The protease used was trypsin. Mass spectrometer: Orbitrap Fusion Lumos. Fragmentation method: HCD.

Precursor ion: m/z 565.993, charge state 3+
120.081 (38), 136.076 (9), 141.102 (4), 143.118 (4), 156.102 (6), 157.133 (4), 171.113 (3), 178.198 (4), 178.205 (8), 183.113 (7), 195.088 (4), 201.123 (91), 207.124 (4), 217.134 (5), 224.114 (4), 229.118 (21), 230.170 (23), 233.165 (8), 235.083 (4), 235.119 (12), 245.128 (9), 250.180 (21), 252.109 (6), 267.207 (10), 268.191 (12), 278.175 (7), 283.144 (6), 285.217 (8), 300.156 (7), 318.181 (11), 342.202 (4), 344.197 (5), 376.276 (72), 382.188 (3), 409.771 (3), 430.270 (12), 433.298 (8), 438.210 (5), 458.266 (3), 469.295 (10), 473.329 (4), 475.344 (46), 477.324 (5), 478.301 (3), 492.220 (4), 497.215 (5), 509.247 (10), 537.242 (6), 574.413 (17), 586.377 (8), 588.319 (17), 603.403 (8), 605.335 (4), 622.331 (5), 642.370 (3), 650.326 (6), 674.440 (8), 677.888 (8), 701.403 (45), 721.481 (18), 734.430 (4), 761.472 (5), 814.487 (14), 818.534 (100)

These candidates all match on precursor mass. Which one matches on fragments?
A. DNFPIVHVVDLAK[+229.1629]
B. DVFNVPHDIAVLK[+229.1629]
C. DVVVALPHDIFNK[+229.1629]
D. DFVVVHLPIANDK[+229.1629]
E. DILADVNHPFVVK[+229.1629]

The answer is E. b and y ions that find a matching peak: 1 for A, 1 for B, 2 for C, 2 for D and 12 for E.

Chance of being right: 99%
Peak labels: 120.081: imm F, 201.123: a2, 207.124: int. HP-CO, 217.134: int. PF-CO, 224.114: int. NH-CO, 229.118: b2, 230.170: tag ion, 235.119: int. HP, 245.128: int. PF, 252.109: int. NH, 300.156: int. LAD, 342.202: b3, 344.197: int. PFV, 376.276: y1, 382.188: int. HPF, 409.771: y5++, 475.344: y2, 478.301: y6++, 574.413: y3, 642.370: y9++, 677.888: y10++, 721.481: y4, 734.430: y11++, 818.534: y5